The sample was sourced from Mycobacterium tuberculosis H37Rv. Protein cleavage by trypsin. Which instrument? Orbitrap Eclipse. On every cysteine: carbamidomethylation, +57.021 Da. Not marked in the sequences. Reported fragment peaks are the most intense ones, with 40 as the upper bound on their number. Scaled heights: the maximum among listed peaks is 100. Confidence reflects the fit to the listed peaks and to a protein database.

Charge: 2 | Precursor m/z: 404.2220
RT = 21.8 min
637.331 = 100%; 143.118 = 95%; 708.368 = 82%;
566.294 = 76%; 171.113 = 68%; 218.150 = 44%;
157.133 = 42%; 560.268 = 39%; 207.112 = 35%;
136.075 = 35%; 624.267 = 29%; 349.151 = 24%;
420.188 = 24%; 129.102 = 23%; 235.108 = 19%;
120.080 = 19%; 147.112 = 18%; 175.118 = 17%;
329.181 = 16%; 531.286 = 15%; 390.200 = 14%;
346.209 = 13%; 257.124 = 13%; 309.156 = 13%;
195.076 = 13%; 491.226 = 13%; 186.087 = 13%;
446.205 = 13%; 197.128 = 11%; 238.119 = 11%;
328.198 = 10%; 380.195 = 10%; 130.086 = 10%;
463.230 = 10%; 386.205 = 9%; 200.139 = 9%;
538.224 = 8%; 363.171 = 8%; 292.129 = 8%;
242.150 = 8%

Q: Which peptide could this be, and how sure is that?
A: VAAYGQAK - confident

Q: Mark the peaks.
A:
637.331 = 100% [y6]; 143.118 = 95% [a2]; 708.368 = 82% [y7];
566.294 = 76% [y5]; 171.113 = 68% [b2]; 218.150 = 44% [y2];
157.133 = 42% [n/a]; 560.268 = 39% [n/a]; 207.112 = 35% [AY-CO internal];
136.075 = 35% [imm(Y)]; 624.267 = 29% [n/a]; 349.151 = 24% [YGQ internal];
420.188 = 24% [AYGQ internal]; 129.102 = 23% [y1-H2O]; 235.108 = 19% [AY internal];
120.080 = 19% [n/a]; 147.112 = 18% [y1]; 175.118 = 17% [n/a];
329.181 = 16% [y3-NH3]; 531.286 = 15% [n/a]; 390.200 = 14% [n/a];
346.209 = 13% [y3]; 257.124 = 13% [GQA internal]; 309.156 = 13% [n/a];
195.076 = 13% [n/a]; 491.226 = 13% [n/a]; 186.087 = 13% [GQ internal];
446.205 = 13% [n/a]; 197.128 = 11% [n/a]; 238.119 = 11% [n/a];
328.198 = 10% [y3-H2O]; 380.195 = 10% [n/a]; 130.086 = 10% [y1-NH3];
463.230 = 10% [n/a]; 386.205 = 9% [y4-NH3]; 200.139 = 9% [y2-H2O];
538.224 = 8% [n/a]; 363.171 = 8% [n/a]; 292.129 = 8% [AYG internal];
242.150 = 8% [b3]